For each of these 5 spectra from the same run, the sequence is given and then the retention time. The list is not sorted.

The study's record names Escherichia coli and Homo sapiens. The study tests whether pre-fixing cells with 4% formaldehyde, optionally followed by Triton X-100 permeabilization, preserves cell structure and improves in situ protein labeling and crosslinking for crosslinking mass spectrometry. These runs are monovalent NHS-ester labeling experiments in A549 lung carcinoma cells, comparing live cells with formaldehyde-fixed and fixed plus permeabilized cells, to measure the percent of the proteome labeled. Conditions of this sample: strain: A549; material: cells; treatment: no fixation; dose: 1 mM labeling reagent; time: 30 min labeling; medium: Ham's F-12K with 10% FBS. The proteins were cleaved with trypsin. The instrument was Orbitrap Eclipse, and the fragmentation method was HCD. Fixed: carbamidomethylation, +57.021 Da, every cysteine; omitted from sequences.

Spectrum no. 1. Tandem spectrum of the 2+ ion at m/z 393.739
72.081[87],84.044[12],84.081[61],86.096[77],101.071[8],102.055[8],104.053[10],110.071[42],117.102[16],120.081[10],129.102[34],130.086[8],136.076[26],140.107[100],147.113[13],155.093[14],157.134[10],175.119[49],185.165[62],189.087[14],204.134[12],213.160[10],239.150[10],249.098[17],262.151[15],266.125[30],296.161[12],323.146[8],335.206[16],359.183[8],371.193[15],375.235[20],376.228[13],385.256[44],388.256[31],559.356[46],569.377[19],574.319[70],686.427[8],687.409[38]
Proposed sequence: VLGEK(prop)GK
Estimated confidence: 90%
Annotation: 72.081 Imm-V | 86.096 Imm-L/I | 574.319 y5 | 185.165 a2 | 84.081 Imm-K-17 | 687.409 y6 | 129.102 y1-18 | 388.256 y3 | 371.193 internal-GEK(prop) | 147.113 y1 | 204.134 y2 | 84.044 Imm-E-18 | 213.160 b2 | 130.086 y1-17 | 102.055 Imm-E
RT: 23.2 min

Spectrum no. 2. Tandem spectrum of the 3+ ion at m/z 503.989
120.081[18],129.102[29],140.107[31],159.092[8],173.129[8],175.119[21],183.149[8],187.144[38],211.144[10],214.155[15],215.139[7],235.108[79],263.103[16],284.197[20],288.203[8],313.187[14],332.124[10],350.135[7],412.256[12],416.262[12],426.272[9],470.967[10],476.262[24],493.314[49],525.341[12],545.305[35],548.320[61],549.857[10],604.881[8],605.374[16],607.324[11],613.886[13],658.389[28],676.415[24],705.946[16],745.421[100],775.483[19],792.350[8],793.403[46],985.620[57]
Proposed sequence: VK(prop)QLPLVKPYLR
Estimated confidence: 90%
Annotation: 548.320 y4 | 985.620 y8 | 493.314 y8^2 | 676.415 y5 | 175.119 y1 | 284.197 b2 | 775.483 y6 | 705.946 y11^2 | 613.886 y10^2 | 412.256 b3 | 525.341 b4 | 549.857 y9^2 | 470.967 y11^3 | 426.272 internal-K(prop)QL | 288.203 y2
RT: 102.7 min

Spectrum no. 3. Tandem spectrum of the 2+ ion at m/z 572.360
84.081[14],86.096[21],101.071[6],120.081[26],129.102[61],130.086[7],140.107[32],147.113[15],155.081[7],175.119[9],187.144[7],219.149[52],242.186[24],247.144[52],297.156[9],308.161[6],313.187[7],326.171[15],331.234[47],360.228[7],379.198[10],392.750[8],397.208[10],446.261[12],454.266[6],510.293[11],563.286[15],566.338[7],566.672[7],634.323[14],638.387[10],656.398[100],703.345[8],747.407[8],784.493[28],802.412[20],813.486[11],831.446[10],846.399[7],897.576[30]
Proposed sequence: FVIKPIDK(prop)K
Estimated confidence: 90%
Annotation: 656.398 y5 | 129.102 y1-18 | 219.149 a2 | 247.144 b2 | 331.234 y2 | 897.576 y7 | 784.493 y6 | 120.081 Imm-F | 242.186 internal-IK | 86.096 Imm-L/I | 147.113 y1 | 326.171 internal-PID | 84.081 Imm-K-17 | 446.261 y3 | 510.293 internal-PIDK(prop) | 813.486 b7 | 638.387 y5-18 | 392.750 y6^2 | 360.228 b3 | 130.086 y1-17 | 454.266 internal-KPID
RT: 67.3 min

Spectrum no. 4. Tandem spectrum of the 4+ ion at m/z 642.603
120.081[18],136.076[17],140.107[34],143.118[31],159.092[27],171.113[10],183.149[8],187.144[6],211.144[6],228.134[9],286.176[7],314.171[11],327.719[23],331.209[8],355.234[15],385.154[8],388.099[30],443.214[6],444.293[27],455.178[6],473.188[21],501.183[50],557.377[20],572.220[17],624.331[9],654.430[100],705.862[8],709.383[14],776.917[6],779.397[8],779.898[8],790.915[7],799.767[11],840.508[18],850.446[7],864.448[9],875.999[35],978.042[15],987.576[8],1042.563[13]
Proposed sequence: AVK(prop)EEGFPIRPHYFWPLLVGR
Estimated confidence: 90%
Annotation: 654.430 y6 | 875.999 y14^2 | 143.118 a2 | 159.092 Imm-W | 444.293 y4 | 327.719 y6^2 | 557.377 y5 | 120.081 Imm-F | 840.508 y7 | 136.076 Imm-Y | 355.234 b3 | 978.042 y16^2 | 709.383 b12^2 | 1042.563 y17^2 | 314.171 internal-K(prop)E | 799.767 y19^3 | 171.113 b2 | 864.448 b14^2 | 987.576 y8 | 183.149 internal-PI-28 | 331.209 y3 | 286.176 internal-K(prop)E-28 | 790.915 b13^2 | 211.144 internal-PI | 443.214 internal-K(prop)EE
RT: 156.8 min

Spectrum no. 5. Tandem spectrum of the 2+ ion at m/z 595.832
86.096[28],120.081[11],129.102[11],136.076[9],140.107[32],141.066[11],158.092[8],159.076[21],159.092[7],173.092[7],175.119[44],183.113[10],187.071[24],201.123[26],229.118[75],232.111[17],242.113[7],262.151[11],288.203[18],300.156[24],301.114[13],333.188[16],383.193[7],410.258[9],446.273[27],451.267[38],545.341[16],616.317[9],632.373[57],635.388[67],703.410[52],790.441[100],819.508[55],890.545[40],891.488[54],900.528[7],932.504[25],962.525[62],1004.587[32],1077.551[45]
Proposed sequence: GENAK(prop)K(prop)YLR
Estimated confidence: 90%
Annotation: 635.388 y4 | 819.508 y5 | 175.119 y1 | 890.545 y6 | 451.267 y3 | 1004.587 y7 | 86.096 Imm-L/I | 187.071 b2 | 159.076 a2 | 288.203 y2 | 301.114 b3 | 136.076 Imm-Y | 410.258 y5^2 | 158.092 y1-17
RT: 68.4 min